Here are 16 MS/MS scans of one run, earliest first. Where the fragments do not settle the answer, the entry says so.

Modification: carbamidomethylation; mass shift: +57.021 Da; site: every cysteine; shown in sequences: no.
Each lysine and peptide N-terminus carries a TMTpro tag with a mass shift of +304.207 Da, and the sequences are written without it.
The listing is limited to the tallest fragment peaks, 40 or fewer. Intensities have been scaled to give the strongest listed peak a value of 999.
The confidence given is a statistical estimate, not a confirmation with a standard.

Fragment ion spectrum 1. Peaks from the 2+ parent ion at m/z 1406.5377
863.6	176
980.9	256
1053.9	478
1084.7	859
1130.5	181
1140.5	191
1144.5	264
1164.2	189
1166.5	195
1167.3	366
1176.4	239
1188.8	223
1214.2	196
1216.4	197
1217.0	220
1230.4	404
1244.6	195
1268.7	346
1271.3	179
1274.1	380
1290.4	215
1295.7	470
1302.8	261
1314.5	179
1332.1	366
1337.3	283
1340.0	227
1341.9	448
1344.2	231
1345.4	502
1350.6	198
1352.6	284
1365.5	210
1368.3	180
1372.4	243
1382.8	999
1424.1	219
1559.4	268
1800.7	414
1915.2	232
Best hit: unknown

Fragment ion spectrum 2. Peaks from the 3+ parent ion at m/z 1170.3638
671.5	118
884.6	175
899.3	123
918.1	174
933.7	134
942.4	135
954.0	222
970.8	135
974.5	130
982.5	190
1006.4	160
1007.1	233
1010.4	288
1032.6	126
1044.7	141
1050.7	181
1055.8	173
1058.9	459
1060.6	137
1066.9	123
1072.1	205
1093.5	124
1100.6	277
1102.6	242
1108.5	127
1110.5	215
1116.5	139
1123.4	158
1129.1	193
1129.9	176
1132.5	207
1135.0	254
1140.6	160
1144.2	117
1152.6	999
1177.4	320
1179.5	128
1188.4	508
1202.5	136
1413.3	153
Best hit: unknown

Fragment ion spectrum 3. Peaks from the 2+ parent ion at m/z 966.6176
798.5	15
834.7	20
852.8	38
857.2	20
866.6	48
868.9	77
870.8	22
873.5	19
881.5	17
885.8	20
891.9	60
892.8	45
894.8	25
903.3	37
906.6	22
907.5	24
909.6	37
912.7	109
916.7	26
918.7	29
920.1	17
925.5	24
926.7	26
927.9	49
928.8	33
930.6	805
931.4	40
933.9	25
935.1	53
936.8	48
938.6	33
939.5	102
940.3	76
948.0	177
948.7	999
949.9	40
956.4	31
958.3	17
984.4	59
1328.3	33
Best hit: unassigned

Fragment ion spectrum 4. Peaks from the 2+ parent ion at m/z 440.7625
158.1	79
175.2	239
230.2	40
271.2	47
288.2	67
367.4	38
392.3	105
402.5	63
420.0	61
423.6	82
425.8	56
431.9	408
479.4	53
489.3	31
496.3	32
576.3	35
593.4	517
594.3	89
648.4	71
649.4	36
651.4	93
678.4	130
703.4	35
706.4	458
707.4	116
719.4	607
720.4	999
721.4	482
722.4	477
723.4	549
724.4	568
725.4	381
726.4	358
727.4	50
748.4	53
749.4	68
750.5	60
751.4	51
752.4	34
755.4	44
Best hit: no confident match

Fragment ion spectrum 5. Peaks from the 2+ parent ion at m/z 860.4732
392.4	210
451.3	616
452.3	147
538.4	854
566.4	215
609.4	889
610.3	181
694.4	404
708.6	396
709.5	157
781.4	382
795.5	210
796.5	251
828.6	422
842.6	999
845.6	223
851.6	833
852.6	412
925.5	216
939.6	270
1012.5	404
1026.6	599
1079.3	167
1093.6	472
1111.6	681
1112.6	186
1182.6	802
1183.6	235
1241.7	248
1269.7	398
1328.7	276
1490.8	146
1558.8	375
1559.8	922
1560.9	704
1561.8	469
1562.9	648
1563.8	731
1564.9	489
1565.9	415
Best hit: SSSQSSGSVASK
Match confidence: 0.99
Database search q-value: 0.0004
Fragment matches:
y3: 609.4
y2 or a3: 538.4
precursor-H2O 2+: 851.6
b10: 1182.6
b9: 1111.6
y1 or a2: 451.3
y8: 1026.6
b9-H2O: 1093.6
y6: 852.6
b4: 694.4
b8: 1012.5
b11: 1269.7
y4: 708.6
b5: 781.4
y11: 1328.7
y7: 939.6
y10: 1241.7
b10 isotope: 1183.6
b7: 925.5
b3: 566.4
b1: 392.4
y5: 795.5
b9 isotope: 1112.6
y3 isotope: 610.3
y4 isotope: 709.5

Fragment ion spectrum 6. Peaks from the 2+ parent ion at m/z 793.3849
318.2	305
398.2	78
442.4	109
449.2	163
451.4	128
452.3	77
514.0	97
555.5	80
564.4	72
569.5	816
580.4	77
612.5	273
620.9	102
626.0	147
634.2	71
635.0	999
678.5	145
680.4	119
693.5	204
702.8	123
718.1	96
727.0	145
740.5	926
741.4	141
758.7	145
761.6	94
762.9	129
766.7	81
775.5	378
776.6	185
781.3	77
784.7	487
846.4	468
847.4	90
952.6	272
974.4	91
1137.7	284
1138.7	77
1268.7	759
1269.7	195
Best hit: no peptide assigned

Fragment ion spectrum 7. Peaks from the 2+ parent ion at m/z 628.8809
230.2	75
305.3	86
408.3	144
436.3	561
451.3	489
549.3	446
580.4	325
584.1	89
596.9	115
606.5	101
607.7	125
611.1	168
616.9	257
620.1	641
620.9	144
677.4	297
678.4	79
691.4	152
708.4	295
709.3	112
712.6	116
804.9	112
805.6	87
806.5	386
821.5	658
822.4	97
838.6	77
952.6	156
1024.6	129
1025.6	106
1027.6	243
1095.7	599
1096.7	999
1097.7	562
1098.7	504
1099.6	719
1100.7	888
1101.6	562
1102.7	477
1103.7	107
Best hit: no peptide assigned

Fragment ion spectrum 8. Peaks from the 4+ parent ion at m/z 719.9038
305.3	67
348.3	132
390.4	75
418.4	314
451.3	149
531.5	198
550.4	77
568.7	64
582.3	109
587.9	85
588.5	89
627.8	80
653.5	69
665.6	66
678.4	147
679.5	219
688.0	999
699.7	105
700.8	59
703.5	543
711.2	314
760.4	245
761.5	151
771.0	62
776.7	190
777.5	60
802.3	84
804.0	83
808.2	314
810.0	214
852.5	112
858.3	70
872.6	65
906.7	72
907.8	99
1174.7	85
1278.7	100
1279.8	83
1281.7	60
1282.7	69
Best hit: no confident match

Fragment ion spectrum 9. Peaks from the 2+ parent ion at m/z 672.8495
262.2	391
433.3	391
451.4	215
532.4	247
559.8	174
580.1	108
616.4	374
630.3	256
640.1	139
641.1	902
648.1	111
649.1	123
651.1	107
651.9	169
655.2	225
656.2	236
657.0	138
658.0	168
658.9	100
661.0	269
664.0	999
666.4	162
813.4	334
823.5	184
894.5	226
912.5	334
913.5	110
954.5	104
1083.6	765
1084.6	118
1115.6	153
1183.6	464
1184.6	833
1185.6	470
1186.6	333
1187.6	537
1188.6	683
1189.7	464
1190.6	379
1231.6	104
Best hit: QVFGSMESR
Match confidence: 0.99
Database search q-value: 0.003
Fragment matches:
precursor-H2O 2+: 664.0
b7: 1083.6
b1: 433.3
y2: 262.2
y7: 813.4
y8: 912.5
b2: 532.4
y8-H2O: 894.5
b5: 823.5
y6: 666.4
b7 isotope: 1084.6
y8 isotope: 913.5
b6: 954.5

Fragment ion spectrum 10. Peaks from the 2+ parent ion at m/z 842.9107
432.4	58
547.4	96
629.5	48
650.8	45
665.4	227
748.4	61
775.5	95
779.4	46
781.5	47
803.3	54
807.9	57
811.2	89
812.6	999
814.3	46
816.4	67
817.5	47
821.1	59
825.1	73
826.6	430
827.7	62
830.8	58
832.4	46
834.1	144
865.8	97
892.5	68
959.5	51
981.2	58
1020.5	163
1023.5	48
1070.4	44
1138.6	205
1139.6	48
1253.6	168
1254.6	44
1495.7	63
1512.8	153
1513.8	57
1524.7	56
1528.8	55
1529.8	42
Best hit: unidentified

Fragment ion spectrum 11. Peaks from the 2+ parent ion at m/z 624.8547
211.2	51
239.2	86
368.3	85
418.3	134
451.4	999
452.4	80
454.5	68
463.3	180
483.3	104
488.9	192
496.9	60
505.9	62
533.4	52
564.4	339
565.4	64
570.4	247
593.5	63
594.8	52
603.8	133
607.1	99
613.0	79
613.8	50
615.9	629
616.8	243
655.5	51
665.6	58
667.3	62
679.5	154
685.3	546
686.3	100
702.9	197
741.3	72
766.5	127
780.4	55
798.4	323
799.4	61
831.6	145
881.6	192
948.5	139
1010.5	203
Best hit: no confident match

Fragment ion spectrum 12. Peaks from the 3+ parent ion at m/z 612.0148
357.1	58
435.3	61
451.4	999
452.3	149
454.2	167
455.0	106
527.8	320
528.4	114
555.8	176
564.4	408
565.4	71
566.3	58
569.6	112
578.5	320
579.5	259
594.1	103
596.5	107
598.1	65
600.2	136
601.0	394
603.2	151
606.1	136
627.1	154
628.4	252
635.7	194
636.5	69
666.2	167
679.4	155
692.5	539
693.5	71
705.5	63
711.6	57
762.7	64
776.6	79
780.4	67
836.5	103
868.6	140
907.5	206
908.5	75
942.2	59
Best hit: none found

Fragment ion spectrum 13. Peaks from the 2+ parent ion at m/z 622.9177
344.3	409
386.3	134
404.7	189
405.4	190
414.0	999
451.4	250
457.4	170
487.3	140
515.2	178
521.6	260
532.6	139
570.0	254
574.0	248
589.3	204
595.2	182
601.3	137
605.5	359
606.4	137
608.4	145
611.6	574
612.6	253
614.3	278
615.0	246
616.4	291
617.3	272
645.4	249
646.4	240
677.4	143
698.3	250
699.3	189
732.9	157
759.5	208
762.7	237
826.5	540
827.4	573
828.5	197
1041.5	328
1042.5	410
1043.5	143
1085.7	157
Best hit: not identified

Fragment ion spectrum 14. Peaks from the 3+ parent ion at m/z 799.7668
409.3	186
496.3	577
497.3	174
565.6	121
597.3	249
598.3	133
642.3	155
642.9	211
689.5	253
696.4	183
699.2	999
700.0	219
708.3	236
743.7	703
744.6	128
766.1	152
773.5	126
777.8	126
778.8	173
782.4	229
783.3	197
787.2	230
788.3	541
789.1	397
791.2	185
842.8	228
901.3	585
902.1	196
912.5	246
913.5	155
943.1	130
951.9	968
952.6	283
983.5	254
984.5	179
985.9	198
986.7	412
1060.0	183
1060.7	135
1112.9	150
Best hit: VSVVPDEVATIASEVTSFSR
Match confidence: 0.90
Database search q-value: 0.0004
Fragment matches:
b11-H2O 2+: 699.2
b16 2+: 951.9
b12 2+: 743.7
b15 2+: 901.3
y4: 496.3
y9: 983.5
b4: 689.5
y5: 597.3
y8: 912.5
b13 2+: 787.2
y3: 409.3
y6: 696.4
y9 isotope: 984.5
y4 isotope: 497.3
y8 isotope: 913.5

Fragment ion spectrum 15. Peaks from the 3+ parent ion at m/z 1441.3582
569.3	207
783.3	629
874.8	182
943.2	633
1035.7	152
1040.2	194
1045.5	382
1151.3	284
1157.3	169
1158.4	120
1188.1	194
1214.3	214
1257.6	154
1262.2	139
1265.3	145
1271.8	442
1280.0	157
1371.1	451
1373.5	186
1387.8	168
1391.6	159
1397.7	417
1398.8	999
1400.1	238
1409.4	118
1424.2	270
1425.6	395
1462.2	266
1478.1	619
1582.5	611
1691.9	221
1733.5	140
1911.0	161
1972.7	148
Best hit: no peptide assigned

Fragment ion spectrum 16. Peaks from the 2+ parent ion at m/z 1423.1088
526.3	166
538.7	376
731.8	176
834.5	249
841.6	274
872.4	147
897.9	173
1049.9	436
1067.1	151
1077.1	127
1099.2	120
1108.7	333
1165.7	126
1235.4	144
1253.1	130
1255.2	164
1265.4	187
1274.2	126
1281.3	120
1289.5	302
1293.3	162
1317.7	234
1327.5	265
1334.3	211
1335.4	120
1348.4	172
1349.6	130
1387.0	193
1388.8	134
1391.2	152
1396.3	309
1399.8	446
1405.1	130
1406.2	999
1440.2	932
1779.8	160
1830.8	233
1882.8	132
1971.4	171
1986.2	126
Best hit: none found

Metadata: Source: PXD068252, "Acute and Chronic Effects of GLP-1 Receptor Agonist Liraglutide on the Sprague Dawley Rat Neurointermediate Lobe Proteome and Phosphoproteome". Organism: Rattus norvegicus. Peptides were produced with trypsin as the protease. Which instrument and fragmentation? Orbitrap Fusion Lumos and CID. MS2 resolution: low (0.5 m/z tolerance).